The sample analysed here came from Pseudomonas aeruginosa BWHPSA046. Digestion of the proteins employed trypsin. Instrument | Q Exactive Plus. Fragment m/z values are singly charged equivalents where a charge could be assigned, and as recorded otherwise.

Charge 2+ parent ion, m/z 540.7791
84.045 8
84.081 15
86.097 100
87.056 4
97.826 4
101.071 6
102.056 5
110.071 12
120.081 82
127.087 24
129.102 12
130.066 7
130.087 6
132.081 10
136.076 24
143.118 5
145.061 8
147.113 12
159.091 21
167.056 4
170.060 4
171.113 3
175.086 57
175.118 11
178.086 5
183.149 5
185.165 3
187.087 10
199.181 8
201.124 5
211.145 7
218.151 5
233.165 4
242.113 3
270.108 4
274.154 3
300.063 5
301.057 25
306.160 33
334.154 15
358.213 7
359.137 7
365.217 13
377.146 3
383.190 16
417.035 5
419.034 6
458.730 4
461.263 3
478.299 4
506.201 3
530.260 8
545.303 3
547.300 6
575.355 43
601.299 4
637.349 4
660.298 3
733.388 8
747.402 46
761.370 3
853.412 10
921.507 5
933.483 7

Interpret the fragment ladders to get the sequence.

The precursor's neutral mass is 1079.544 Da, given m/z 540.7791 and charge 2+.

The y ions, taken from the C-terminus, build up from water plus a proton (19.018):
y1 147.113: +128.095 = K
y2 218.151: +71.038 = A
y3 365.217: +147.066 = F
y4 478.299: +113.082 = L/I
y5 575.355: +97.056 = P
y6 747.402: +172.047 = D(+57.02)
y7 933.483: +186.081 = W
From: last y ion; to: whole peptide (MH+); difference: 147.07 = F

With a proton (1.007) as the starting point, the b ladder from the N-terminus reads:
b2 334.154: +333.147 = maybe F + W; order not shown
b3 506.201: +172.047 = D(+57.02)

Peptide: FWD[Carbamidomethyl]PLFAK | calculated mass: 1079.544 Da. The ladders do not distinguish L from I.

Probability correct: 0.90
Assignments:
84.081: imm. K-NH3
86.097: imm. L/I
120.081: imm. F
129.102: y1-H2O
130.087: y1-NH3
147.113: y1
159.091: imm. W
183.149: internal PL-CO
201.124: y2-NH3
211.145: internal PL
218.151: y2
242.113: internal D[Carbamidomethyl]P-CO
270.108: internal D[Carbamidomethyl]P
306.160: a2
334.154: b2
358.213: internal PLF
359.137: internal WD[Carbamidomethyl]
365.217: y3
383.190: internal D[Carbamidomethyl]PL
458.730: y7-NH3²⁺
478.299: y4
506.201: b3
530.260: internal D[Carbamidomethyl]PLF
575.355: y5
747.402: y6
933.483: y7